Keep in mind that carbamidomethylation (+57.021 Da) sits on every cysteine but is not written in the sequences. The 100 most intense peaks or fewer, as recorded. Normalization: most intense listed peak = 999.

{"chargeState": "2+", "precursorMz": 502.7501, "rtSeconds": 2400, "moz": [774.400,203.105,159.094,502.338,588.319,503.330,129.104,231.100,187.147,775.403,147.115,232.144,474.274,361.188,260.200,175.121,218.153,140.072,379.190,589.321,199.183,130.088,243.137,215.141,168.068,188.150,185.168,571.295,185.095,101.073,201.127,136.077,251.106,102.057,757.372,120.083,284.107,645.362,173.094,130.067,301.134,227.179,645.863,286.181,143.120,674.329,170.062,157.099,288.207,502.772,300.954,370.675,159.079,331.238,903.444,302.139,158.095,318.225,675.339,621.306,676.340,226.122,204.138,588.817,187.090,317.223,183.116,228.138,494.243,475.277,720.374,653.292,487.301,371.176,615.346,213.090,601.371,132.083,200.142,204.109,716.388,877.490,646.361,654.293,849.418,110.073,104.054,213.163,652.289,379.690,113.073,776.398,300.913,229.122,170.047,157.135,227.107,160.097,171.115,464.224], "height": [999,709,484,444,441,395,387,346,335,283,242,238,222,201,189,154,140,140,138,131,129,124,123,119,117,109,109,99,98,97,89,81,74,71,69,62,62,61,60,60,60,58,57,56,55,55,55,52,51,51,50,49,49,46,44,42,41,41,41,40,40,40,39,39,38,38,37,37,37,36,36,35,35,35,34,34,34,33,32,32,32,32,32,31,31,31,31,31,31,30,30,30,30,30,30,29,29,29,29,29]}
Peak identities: imm. E at 102.057 | y1-NH3 at 158.095 | imm. W at 159.094 | imm. W M+1 at 160.097 | y1 at 175.121 | int. NL-CO at 200.142 | a2 at 203.105 | a2 M+1 at 204.109 | b2-H2O at 213.090 | int. LE-CO at 215.141 | int. NL at 228.138 | b2 at 231.100 | y2 at 232.144 | int. LE at 243.137 | int. WN at 301.134 | y3 at 361.188 | y6-NH3 2+ at 379.190 | y6-NH3 2+ M+1 at 379.690 | y4 at 474.274 | y4 M+1 at 475.277 | y5-NH3 at 571.295 | y5 at 588.319 | y5 M+1 at 589.321 | y6-NH3 at 757.372 | y6 at 774.400 | y6 M+1 at 775.403 | y7 at 903.444
Proposed sequence: TEWNLEGR (0.99)
Modifications: none
Molecular formula: C43H65N13O15
Mass error: +13.3 ppm
Matched intensity: 48%
Bonds covered: 7 of 7
Protein: Histidine phosphatase family protein (RAK27_15150, A0AAW9JXI5)
Taxon: Carnobacterium maltaromaticum
Observed mass: 1003.486 Da

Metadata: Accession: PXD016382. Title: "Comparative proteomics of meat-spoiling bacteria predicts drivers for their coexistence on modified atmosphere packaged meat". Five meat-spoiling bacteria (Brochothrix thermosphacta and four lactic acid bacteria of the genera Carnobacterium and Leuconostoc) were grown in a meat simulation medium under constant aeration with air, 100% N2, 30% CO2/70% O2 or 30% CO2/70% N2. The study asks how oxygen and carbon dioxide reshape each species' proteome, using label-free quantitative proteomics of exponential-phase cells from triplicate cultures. Sample conditions: material: bacterial cells; medium: meat simulation medium; time: exponential growth phase. Enzymatic digestion was performed using trypsin. How were the spectra acquired? On Q Exactive HF-X, using HCD.